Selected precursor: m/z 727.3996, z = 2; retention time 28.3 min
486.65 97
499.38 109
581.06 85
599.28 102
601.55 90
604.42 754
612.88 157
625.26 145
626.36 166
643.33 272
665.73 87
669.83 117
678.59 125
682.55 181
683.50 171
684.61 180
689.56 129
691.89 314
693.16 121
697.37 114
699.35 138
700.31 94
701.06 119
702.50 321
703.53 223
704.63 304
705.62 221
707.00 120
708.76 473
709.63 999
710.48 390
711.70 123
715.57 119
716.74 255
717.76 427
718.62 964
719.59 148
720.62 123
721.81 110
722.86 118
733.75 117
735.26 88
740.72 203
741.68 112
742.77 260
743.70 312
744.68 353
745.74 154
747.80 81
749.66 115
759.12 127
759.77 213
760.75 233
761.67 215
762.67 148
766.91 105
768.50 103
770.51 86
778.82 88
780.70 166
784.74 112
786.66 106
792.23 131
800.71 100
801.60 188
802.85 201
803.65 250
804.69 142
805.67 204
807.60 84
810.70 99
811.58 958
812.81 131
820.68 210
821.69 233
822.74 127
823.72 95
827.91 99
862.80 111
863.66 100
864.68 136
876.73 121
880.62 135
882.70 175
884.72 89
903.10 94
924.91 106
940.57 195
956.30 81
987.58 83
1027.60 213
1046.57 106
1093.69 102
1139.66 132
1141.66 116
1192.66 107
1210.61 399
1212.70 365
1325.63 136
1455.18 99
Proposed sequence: KLANSEPIGTQAPK [0.90]
Mods: none
Theoretical neutral mass: 1452.7936 Da
Intensity explained: 21%
Protein's organism: Mus musculus
Measured neutral mass: 1452.785 Da
Order taken from the database: P7-I8, G9-Q11, P13-K14
Assigned peaks: 601.55 y6; 811.58 y8; 940.57 y9; 1027.60 y10; 1141.66 y11; 1212.70 y12; 1325.63 y13; 643.33 b6; 1139.66 b11; 1210.61 b12; 626.36 b6-NH3; 1192.66 b12-H2O; 718.62 p-H2O(2+)

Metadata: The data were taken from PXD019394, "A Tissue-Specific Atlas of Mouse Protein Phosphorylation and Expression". Material from Mus musculus was analysed. Part of a tissue atlas of mouse protein expression and phosphorylation across nine tissues. These runs hold brain protein expression profiled by GeLC-MS, with 12 gel slices, and testis phosphoproteome profiled by SCX fractionation and IMAC enrichment, with 12 fractions each injected twice. Conditions of this sample: run type: fraction series; material: brain; extract: whole proteome, in-gel tryptic digest; fraction: 1. Proteins were digested with trypsin. Data were collected with CID fragmentation on LTQ Orbitrap. Low-resolution MS/MS; allow 0.5 m/z on fragment masses.